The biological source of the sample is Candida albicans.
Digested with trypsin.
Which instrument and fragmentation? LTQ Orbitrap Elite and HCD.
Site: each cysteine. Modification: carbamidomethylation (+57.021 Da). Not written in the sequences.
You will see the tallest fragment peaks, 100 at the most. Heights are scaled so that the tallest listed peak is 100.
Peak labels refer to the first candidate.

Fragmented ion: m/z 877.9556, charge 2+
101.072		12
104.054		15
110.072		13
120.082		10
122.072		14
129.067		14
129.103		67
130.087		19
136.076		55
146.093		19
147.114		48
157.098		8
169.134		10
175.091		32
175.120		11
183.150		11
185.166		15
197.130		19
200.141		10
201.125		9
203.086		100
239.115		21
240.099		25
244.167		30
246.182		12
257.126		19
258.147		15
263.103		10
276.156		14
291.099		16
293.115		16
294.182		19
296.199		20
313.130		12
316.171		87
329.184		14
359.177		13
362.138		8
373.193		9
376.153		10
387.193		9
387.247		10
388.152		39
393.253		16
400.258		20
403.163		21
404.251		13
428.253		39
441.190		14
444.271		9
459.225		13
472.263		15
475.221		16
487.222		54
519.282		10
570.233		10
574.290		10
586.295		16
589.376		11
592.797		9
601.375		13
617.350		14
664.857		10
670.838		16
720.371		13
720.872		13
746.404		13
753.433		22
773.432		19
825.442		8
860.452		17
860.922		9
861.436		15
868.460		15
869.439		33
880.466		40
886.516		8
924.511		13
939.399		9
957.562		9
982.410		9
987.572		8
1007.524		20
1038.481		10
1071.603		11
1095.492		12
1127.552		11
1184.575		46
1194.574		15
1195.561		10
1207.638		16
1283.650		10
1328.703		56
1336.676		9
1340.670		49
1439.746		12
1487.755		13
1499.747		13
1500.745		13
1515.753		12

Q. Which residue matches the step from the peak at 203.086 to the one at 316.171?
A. Gap 113.085: leucine or isoleucine (L/I), residue mass 113.084.

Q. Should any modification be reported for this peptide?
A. No, nothing to report.

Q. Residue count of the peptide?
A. 16 residues long.

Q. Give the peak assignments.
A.
147.114 y1 +K
246.182 y2 +V
753.433 y6
868.460 y7 +D
1127.552 y9 +CV
1184.575 y10 +G
592.797 y10++
1283.650 y11 +V
1340.670 y12 +G
670.838 y12++
1439.746 y13 +V
720.371 y13++
203.086 b2 +MA
316.171 b3 +L
472.263 b5 +VG
129.103 y1-H2O
130.087 y1-NH3
175.091 a2
869.439 prec-NH3++
101.072 Imm-Q
104.054 Imm-M
110.072 Imm-H
720.872 y13++ isotope

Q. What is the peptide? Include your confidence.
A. MALVGVGCVDHQELVK
Estimated probability: 0.99
Further peaks fit a co-eluting peptide: KAEVPEDLKELVEEK (2+), giving b2 200.141, y2 276.156, b3 329.184, b4 428.253, y5 617.350, y8 987.572, y11 1328.703